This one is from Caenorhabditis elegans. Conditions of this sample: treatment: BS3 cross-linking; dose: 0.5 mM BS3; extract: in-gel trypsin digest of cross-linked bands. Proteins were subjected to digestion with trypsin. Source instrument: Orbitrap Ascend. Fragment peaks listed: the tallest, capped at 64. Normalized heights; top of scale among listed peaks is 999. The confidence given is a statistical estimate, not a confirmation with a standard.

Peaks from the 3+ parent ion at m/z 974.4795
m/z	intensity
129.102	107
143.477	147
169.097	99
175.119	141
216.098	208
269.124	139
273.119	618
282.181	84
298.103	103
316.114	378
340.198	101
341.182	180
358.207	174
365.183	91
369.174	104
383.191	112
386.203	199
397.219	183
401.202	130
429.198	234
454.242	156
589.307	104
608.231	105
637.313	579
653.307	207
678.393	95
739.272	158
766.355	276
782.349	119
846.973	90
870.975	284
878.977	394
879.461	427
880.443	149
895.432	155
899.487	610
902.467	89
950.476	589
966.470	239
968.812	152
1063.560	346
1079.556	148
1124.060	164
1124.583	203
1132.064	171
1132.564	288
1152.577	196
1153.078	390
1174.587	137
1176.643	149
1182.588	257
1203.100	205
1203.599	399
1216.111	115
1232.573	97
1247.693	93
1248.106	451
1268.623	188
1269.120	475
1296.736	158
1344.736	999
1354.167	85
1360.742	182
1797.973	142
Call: TNGIMTGGYNDPGNK(+57.02)PALIALEPMYAR
ID confidence: likely, 70%
Alternative assignments: something unlisted (long shot, 30%)
Peak annotations: y1 = 175.119; y5 = 637.313; y6 = 766.355; y8 = 950.476; y9 = 1063.560; y10 = 1176.643; y11 = 1247.693; y12 = 1344.736; y16 = 1797.973; y16^2 = 899.487; y20^2 = 1124.060; y21^2 = 1152.577; y22^2 = 1203.100; y23^2 = 1268.623; b2 = 216.098; b3 = 273.119; b4 = 386.203; b4-NH3 = 369.174; b23-H2O^2 = 1182.588; b24-H2O^2 = 1248.106; a4 = 358.207; p-NH3^3 = 968.812; internal PA = 169.097; internal PGN = 269.124; internal PAL = 282.181; internal NK(+57.02)P = 397.219; internal PGNK(+57.02) = 454.242; y21^2 isotope = 1153.078; y22^2 isotope = 1203.599; y23^2 isotope = 1269.120